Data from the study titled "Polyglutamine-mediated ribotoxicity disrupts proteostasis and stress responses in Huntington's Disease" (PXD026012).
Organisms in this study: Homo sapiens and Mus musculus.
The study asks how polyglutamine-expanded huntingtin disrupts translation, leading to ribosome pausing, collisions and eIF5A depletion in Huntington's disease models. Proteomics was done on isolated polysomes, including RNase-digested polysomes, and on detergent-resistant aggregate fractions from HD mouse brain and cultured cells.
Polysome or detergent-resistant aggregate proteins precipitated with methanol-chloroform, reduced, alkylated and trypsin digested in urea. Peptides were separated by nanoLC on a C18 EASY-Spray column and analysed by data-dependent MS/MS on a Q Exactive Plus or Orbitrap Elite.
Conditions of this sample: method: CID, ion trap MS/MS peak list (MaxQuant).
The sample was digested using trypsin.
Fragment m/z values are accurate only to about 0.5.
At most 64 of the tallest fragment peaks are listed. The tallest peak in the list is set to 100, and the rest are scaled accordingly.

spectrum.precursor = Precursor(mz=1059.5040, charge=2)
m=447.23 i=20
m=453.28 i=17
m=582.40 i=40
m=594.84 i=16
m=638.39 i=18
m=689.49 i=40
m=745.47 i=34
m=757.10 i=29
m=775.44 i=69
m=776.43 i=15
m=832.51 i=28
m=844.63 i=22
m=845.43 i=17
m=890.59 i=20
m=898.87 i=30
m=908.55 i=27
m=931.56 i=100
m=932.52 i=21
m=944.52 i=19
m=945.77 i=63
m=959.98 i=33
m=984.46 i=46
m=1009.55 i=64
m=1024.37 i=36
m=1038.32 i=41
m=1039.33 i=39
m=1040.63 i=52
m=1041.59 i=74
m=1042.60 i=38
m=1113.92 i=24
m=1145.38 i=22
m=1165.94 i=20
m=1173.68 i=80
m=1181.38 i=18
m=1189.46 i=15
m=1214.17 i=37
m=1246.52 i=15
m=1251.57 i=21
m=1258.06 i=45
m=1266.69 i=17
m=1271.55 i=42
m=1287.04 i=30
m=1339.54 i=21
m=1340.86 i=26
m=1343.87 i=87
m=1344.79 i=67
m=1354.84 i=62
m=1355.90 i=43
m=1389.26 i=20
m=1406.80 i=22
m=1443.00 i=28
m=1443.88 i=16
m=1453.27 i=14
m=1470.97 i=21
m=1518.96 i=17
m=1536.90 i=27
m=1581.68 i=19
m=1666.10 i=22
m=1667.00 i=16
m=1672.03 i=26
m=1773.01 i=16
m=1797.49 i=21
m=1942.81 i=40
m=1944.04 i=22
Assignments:
931.56,y7
1343.87,y11
1173.68,y9
1041.59,b10-NH3
775.44,b7
1344.79,y11 isotope
1009.55,y17++
1040.63,b10-H2O
582.40,y4
1042.60,b10-NH3 isotope
745.47,y5
1443.00,y12
832.51,b8
1536.90,b14
1672.03,y14
1944.04,b17
844.63,y6
932.52,y7 isotope
447.23,b4
453.28,y3
1443.88,y12 isotope
776.43,b7 isotope
Candidate peptides:
* (carb)-GSC(cam)VTQVGLLESVYEMFR, probability 0.90
Formula: C91H144N24O30S2 | Theoretical neutral mass: 2116.9922 Da | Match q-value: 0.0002 | Protein: DNA-dependent protein kinase catalytic subunit (PRKDC, P78527) | Protein positions: 1789-1806 | Species: Homo sapiens | Order not fixed by the main ion series: S2-V4, T5-Q6, L10-E11, M16-F17